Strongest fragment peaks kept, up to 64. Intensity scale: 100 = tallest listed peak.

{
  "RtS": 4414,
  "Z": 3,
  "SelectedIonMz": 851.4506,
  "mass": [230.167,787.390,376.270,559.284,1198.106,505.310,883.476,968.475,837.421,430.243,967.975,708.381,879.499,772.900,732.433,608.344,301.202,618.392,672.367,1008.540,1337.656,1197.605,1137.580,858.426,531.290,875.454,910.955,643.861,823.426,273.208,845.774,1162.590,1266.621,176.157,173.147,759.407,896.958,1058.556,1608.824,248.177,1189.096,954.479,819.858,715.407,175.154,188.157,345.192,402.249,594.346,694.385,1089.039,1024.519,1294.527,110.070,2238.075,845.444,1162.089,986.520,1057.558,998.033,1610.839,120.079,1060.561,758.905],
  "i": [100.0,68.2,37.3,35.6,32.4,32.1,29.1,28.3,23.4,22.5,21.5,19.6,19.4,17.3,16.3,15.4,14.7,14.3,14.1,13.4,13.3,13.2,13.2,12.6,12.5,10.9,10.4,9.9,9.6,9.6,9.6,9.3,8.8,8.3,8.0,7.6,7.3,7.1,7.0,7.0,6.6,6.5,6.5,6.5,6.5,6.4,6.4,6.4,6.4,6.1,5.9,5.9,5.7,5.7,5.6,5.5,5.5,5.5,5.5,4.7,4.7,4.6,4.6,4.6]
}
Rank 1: [TMT6plex]-AEEIDAK[TMT6plex]AEEEFNIEK[TMT6plex]
Estimated probability: 99%
Mods: a TMT 6/10/11-plex tag on the N-terminus, a TMT 6/10/11-plex tag on K7 and a TMT 6/10/11-plex tag on K16
Mass error: -12.8 ppm
Share of listed intensity explained: 75%
Cleavages seen: 15 of 15
Precursor neutral mass: 2551.330 Da
Assignments: {"imm. F": 120.079, "tag ion": 230.167, "a1": 273.208, "b1": 301.202, "y1": 376.270, "a2": 402.249, "b2": 430.243, "y2": 505.310, "a3": 531.290, "b3": 559.284, "b7^2+": 608.344, "y3": 618.392, "b8^2+": 643.861, "b4": 672.367, "b9^2+": 708.381, "y4-NH3": 715.407, "y4": 732.433, "b10^2+": 772.900, "b5": 787.390, "b11^2+": 837.421, "precursor-H2O^3+": 845.444, "precursor-NH3^3+": 845.774, "b6": 858.426, "y5": 879.499, "y11^2+": 883.476, "b12^2+": 910.955, "b13^2+": 967.975, "b13^2+ iso1": 968.475, "y6": 1008.540, "b14^2+": 1024.519, "b15^2+": 1089.039, "y7": 1137.580, "y8": 1266.621, "y9": 1337.656}

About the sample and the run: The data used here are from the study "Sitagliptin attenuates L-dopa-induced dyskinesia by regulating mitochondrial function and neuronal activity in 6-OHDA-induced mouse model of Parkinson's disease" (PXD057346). Taxon: Mus musculus. Experimental condition: run type: fraction series; material: striatum; mixed conditions: vehicle + L-dopa and sitagliptin + L-dopa; fraction: fraction 01. Digestion enzyme: trypsin. Run on Orbitrap Exploris 240, fragmented with HCD.